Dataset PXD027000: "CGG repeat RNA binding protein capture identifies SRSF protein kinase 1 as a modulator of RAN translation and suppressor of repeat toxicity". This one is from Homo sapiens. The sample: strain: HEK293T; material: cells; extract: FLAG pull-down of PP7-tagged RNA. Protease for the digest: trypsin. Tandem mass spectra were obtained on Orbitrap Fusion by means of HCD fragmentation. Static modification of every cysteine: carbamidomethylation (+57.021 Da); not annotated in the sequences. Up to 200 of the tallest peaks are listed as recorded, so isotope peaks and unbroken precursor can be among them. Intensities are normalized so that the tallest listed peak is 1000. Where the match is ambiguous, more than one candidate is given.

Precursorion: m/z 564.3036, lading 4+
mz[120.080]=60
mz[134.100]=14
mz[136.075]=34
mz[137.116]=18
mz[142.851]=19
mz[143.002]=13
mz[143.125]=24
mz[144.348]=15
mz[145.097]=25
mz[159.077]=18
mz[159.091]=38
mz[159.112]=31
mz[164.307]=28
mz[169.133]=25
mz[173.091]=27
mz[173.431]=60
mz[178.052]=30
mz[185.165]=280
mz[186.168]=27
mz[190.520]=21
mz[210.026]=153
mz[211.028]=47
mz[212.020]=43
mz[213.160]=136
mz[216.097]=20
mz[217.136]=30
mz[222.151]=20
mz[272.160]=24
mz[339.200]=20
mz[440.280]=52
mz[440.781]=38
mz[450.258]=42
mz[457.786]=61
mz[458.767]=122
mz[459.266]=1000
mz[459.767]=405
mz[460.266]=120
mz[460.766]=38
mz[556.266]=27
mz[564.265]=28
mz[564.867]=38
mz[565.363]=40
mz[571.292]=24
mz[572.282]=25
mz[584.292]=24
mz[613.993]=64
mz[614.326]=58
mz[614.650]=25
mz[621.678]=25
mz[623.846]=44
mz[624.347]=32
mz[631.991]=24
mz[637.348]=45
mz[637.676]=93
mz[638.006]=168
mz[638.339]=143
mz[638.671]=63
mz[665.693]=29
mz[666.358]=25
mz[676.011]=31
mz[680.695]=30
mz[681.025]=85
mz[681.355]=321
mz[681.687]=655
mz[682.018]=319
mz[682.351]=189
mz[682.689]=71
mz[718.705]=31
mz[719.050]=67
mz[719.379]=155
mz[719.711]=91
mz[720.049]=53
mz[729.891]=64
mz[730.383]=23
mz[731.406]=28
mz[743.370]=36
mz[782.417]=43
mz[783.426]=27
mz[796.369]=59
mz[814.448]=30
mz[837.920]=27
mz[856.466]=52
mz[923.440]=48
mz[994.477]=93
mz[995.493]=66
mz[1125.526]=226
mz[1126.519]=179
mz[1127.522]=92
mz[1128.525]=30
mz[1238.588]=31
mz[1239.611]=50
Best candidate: VLMATNR(+10.01)PDTLDPALMR(+10.01)PGR(+10.01)
Confidence: 0.90
Chemical formula: C76[13C]18H162N18[15N]12O28S2 | Calculated mass: 2253.1864 Da | Intensity explained: 46% | Taxon: Homo sapiens | Precursor neutral mass: 2253.185 Da | Residues the ladder does not order: T5-R7, T10-D12, P13-R17, P18-R20
Peaks accounted for: 459.266 (y8^2), 459.767 (y8^2 isotope), 681.355 (y12^2), 185.165 (a2), 638.006 (y17^3 isotope), 719.379 (y19^3 isotope), 638.339 (y17^3 2nd isotope), 213.160 (b2), 460.266 (y8^2 2nd isotope), 637.676 (y17^3), 719.711 (y19^3 2nd isotope), 719.050 (y19^3), 613.993 (y16^3), 729.891 (y13^2), 638.671 (y17^3 3rd isotope), 614.326 (y16^3 isotope), 720.049 (y19^3 3rd isotope), 623.846 (y11^2), 460.766 (y8^2 3rd isotope), 624.347 (y11^2 isotope), 186.168 (a2 isotope), 339.200 (y3)